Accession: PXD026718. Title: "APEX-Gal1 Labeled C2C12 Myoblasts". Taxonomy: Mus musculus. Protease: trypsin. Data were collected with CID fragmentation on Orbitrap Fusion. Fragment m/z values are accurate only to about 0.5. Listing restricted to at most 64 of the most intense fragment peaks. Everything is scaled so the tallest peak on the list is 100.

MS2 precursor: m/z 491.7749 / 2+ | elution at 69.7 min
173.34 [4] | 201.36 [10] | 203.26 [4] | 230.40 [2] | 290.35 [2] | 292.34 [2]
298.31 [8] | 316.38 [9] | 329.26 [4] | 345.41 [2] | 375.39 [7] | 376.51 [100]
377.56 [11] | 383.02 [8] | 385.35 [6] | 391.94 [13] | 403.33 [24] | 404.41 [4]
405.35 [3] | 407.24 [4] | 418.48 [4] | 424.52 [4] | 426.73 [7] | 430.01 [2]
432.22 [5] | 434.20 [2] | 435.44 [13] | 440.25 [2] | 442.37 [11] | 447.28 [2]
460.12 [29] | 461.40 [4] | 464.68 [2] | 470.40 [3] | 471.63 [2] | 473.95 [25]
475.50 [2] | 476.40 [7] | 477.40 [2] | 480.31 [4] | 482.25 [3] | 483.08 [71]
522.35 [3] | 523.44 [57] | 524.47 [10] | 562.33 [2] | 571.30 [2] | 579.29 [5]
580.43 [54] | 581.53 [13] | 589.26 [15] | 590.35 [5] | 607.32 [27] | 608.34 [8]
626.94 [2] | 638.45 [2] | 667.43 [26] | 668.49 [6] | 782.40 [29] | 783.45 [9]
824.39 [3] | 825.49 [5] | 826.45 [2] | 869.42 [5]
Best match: LSDSGFK(tmt)
Posterior probability: 0.99
Molecular formula: C41[13C]4H72N9[15N]O14
Error: +1.9 ppm
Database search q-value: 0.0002
Protein match: Complement C5 (C5, P06684)
Measured neutral mass: 981.535 Da
Residues whose order the peaks leave open: none
Peak labels:
376.51,y1
483.08,precursor-18^2+
523.44,y2
580.43,y3
460.12,b5
782.40,y5
607.32,b6
667.43,y4
403.33,b4
589.26,b6-18
435.44,y6^2+
391.94,y5^2+
581.53,y3 13C
442.37,b5-18
377.56,y1 13C
524.47,y2 13C
201.36,b2
316.38,b3
783.45,y5 13C
298.31,b3-18
383.02,y5-18^2+
608.34,b6 13C
385.35,b4-18
668.49,y4 13C
869.42,y6
590.35,b6-18 13C
173.34,a2
404.41,b4 13C